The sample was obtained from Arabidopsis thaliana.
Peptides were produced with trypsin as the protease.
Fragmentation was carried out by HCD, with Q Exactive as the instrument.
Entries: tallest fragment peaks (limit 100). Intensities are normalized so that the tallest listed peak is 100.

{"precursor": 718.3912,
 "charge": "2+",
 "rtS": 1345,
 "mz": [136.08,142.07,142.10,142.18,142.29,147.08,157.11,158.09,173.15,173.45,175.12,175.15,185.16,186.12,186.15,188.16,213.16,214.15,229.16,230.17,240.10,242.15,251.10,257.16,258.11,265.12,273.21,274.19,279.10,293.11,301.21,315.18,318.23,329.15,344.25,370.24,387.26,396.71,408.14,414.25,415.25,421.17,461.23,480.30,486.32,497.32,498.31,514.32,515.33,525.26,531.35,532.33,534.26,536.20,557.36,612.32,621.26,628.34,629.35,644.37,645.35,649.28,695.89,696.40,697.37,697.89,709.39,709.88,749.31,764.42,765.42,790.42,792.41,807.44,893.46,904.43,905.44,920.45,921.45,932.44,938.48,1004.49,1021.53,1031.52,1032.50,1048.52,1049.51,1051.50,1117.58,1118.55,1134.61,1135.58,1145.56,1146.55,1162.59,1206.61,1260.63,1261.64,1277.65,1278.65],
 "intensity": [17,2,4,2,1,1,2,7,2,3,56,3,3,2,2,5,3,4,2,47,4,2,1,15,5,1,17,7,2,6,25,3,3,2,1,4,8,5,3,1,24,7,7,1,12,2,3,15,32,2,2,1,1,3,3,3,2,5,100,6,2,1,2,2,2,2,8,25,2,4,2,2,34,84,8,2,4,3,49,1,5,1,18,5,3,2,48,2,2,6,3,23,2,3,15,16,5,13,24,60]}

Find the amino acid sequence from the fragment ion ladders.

A precursor at m/z 718.3912 with charge 2+ means a neutral mass of 1434.768 Da.

y ions, from the C-terminus, starting at water plus a proton (19.018):
y1 175.12: +156.10 = R
y2 274.19: +99.07 = V
y4 515.33: +241.14 = a gap consistent with L/I + Q
y5 644.37: +129.04 = E
y6 807.44: +163.07 = Y
y8 1021.53: +214.09 = a gap consistent with D + V
y9 1135.58: +114.05 = N
From the final y ion to the whole peptide (MH+): 300.20 = A with the terminal +229.16

b ladder, starting at 1.007 for a proton, read from the N-terminus:
b1 301.21: +300.20 = A with the terminal +229.16
b2 415.25: +114.04 = N
b3 514.32: +99.07 = V
b4 629.35: +115.03 = D
b5 792.41: +163.06 = Y
b6 921.45: +129.04 = E
b7 1049.51: +128.06 = Q
b8 1162.59: +113.08 = L/I
End of the b ladder to MH+ - H2O: 255.17 = a gap consistent with R + V

Match = (+229.16)-ANVDYEQIVR, mass (calc.) = 1434.767 Da. The mass differences alone cannot distinguish L from I.

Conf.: 99%
Marked peaks: immonium Y 136.08, y(1)-H2O 157.11, y(1)-NH3 158.09, y(1) 175.12, internal-IV-CO 185.16, internal-IV 213.16, internal-QI-CO 214.15, intact tag 230.17, internal-EQ-H2O 240.10, internal-QI 242.15, internal-DY-CO 251.10, y(2)-NH3 257.16, internal-EQ 258.11, internal-YE-CO 265.12, a(1) 273.21, y(2) 274.19, internal-DY 279.10, internal-YE 293.11, b(1) 301.21, internal-NVD 329.15, y(3)-NH3 370.24, internal-DYE 408.14, b(2) 415.25, internal-YEQ 421.17, a(3) 486.32, y(4)-H2O 497.32, y(4)-NH3 498.31, b(3) 514.32, y(4) 515.33, internal-YEQI 534.26, internal-DYEQ 536.20, b(4)-NH3 612.32, b(4) 629.35, y(5) 644.37, precursor-H2O(2+) 709.39, precursor-NH3(2+) 709.88, y(6)-NH3 790.42, b(5) 792.41, y(6) 807.44, a(6) 893.46, y(7)-NH3 905.44, b(6) 921.45, y(8) 1021.53, b(7) 1049.51, y(9)-NH3 1118.55, y(9) 1135.58, b(8) 1162.59